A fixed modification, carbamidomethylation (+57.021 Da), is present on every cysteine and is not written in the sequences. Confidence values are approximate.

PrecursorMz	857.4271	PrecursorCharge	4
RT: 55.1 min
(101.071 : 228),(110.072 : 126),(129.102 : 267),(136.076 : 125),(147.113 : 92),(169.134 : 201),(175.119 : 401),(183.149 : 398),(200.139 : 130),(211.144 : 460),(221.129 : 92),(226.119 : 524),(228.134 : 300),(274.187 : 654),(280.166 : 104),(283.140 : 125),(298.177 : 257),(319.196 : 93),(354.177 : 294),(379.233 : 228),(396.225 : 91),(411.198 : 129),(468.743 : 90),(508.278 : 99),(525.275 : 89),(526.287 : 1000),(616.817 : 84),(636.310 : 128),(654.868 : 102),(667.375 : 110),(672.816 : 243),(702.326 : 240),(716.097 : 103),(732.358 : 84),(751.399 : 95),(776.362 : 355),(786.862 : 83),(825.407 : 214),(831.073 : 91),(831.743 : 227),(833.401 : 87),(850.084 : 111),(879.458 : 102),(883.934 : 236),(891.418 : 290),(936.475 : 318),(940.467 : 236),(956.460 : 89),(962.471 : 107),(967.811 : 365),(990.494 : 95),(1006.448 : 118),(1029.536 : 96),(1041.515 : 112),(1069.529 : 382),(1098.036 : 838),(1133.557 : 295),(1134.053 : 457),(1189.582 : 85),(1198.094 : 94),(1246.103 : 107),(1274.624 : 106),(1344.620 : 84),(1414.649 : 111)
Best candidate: PLSVEPQQGPQAGGTTLTIHGTHLDTGSQEDVR (prob. 0.99)
PTMs: none
Elemental formula: C144H232N44O53
Calculated mass: 3425.6811 Da
Precursor mass error: -0.5 ppm
Share of listed intensity explained: 69%
Bond coverage: 16 of 32
Source protein: Plexin-B2 (PLXNB2, O15031)
Protein positions: 897-929
Species: Homo sapiens
Peak annotations:
m/z 101.071: Imm-Q
m/z 110.072: Imm-H
m/z 175.119: y1
m/z 183.149: a2
m/z 211.144: b2
m/z 226.119: PQ internal
m/z 274.187: y2
m/z 280.166: b3-H2O
m/z 283.140: QGP internal
m/z 298.177: b3
m/z 354.177: PQQ internal
m/z 379.233: b4-H2O
m/z 411.198: PQQG internal
m/z 508.278: b5-H2O
m/z 526.287: b5
m/z 636.310: PQQGPQ internal
m/z 732.358: y21^3
m/z 751.399: b7
m/z 776.362: y14^2
m/z 831.073: y24^3
m/z 850.084: y25^3
m/z 879.458: b8
m/z 891.418: y8
m/z 936.475: b9
m/z 967.811: y28^3
m/z 990.494: y18^2
m/z 1006.448: y9
m/z 1069.529: y20^2
m/z 1098.036: y21^2
m/z 1133.557: y22^2
m/z 1134.053: y22^2 iso1
m/z 1246.103: y24^2
m/z 1274.624: y25^2
m/z 1414.649: y13

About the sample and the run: The analysed material came from Homo sapiens. Conditions of this sample: material: bladder tissue; method: LC-MS/MS, Q Exactive HF. Proteolytic enzyme: trypsin. Frag. method: HCD.